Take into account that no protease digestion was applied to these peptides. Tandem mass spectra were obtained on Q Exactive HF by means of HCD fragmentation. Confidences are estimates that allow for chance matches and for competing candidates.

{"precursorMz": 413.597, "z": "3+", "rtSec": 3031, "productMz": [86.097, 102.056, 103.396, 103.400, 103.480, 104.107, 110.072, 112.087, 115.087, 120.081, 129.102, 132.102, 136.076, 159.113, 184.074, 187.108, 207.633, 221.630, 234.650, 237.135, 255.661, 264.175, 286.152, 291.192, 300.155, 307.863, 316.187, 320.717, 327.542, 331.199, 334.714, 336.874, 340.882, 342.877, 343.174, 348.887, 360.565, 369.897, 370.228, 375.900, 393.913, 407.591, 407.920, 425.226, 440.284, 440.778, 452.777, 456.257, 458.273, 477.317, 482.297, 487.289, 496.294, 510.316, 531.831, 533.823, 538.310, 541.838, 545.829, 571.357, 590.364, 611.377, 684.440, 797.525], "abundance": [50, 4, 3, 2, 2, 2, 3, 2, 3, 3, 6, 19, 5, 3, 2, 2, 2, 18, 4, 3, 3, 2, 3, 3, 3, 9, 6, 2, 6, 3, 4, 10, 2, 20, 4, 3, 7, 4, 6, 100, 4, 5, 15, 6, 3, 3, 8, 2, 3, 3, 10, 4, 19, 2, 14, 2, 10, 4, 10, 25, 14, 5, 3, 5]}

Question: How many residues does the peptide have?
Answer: 10 amino acid residues.

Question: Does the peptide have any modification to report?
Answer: Modifications to report: none.

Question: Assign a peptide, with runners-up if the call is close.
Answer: RERIIPRSVL [very strong]

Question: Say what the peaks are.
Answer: [(86.097, "Imm-L/I"), (571.357, "y5"), (496.294, "b8-NH3++"), (132.102, "y1"), (221.630, "b3++"), (407.920, "precursor-NH3+++"), (538.310, "b4-NH3"), (545.829, "b9-NH3++"), (452.777, "b7-NH3++"), (425.226, "b3-NH3"), (407.591, "precursor-H2O+++"), (797.525, "y7"), (102.056, "Imm-E"), (334.714, "b5++"), (541.838, "y9++"), (286.152, "b2"), (684.440, "y6"), (477.317, "y8++"), (112.087, "Imm-R-NH3")]